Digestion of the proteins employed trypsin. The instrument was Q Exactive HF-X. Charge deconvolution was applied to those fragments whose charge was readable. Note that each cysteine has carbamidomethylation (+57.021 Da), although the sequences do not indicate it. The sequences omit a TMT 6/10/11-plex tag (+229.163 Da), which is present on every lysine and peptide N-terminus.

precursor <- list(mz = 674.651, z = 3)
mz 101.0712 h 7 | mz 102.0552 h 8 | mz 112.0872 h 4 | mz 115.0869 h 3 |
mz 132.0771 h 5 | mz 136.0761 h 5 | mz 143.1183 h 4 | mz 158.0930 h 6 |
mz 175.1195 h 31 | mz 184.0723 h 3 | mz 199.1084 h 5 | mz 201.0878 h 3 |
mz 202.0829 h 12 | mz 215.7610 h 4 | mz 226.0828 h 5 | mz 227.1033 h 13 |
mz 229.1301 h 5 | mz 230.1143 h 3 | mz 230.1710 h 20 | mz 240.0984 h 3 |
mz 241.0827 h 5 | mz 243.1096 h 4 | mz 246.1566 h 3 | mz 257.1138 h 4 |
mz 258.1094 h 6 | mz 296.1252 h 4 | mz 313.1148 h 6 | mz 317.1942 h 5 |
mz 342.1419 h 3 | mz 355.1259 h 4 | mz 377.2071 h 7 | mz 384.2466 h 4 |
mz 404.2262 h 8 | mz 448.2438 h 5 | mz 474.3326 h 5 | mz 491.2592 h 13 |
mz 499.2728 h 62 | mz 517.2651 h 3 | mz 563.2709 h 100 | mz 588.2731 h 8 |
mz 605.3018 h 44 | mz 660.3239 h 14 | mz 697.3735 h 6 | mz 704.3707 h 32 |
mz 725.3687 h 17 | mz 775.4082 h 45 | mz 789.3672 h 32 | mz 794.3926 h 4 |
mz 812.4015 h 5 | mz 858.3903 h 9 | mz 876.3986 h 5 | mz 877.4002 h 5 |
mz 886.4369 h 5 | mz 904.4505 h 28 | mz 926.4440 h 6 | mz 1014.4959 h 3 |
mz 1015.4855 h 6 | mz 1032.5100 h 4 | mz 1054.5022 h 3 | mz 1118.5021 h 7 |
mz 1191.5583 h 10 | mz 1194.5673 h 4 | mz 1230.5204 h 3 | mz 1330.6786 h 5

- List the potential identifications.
  M[Oxidation]ADPESNQEAVNSSAAR (confidence 99%)

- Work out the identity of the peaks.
  immonium Q = 101.0712; immonium E = 102.0552; immonium R-NH3 = 112.0872; y1-NH3 = 158.0930; y1 = 175.1195; internal SN-H2O = 184.0723; internal PE-CO = 199.1084; internal EA = 201.0878; internal SN = 202.0829; internal PE = 227.1033; y2-NH3 = 229.1301; internal SAA = 230.1143; tag ion = 230.1710; internal QE-H2O = 240.0984; internal NQ = 243.1096; y2 = 246.1566; internal QE = 258.1094; y3 = 317.1942; b1 = 377.2071; b2-CH4SO = 384.2466; y4 = 404.2262; b2 = 448.2438; y5 = 491.2592; b3-CH4SO = 499.2728; b3 = 563.2709; y6-NH3 = 588.2731; y6 = 605.3018; b4 = 660.3239; y7 = 704.3707; b5-CH4SO = 725.3687; y8 = 775.4082; b5 = 789.3672; b6-CH4SO = 812.4015; b6-H2O = 858.3903; b6 = 876.3986; b6+i = 877.4002; y9-H2O = 886.4369; y9 = 904.4505; b7-CH4SO = 926.4440; y10-H2O = 1014.4959; y10-NH3 = 1015.4855; y10 = 1032.5100; b8-CH4SO = 1054.5022; b8 = 1118.5021; b9-NH3 = 1230.5204

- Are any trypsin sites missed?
  None were missed.

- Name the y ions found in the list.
  y1, y2, y3, y4, y5, y6, y7, y8, y9 and y10.